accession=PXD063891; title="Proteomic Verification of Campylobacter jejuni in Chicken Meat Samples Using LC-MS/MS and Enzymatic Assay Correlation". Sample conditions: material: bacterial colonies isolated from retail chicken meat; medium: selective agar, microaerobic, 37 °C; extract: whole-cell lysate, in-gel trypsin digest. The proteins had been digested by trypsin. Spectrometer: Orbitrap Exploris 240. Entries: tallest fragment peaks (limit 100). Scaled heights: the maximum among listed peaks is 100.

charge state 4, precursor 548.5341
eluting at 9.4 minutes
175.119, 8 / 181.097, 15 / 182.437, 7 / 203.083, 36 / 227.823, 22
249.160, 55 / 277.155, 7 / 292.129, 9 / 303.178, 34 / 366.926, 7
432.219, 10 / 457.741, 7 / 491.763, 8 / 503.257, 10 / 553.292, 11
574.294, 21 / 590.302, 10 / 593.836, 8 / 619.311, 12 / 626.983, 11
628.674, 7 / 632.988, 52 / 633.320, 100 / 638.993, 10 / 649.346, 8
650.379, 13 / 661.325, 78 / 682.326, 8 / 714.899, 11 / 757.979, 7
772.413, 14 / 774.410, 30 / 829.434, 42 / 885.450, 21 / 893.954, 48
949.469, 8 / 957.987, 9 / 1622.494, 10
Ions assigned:
- 175.119: y1 +R
- 303.178: y2 +Q
- 432.219: y3 +E
- 503.257: y4 +A
- 574.294: y5 +A
- 661.325: y6 +S
- 774.410: y7 +L
- 593.836: y10^2 +RQK
- 650.379: y11^2 +L
- 714.899: y12^2 +E
- 772.413: y13^2 +D
- 829.434: y14^2 +N
- 553.292: y14^3
- 893.954: y15^2 +E
- 957.987: y16^2 +Q
- 638.993: y16^3
- 277.155: b2 +LY
- 885.450: y15-NH3^2
- 949.469: y16-NH3^2
- 249.160: a2
- 292.129: internal YQ
Possible peptides:
#1 LYQENDELRQKLSAAEQR | 99%
PTMs: none; Calculated mass: 2190.1029 Da; Bond coverage: 14 of 17; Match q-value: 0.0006; Order not shown by the fragments: L1-Y2, R9-K11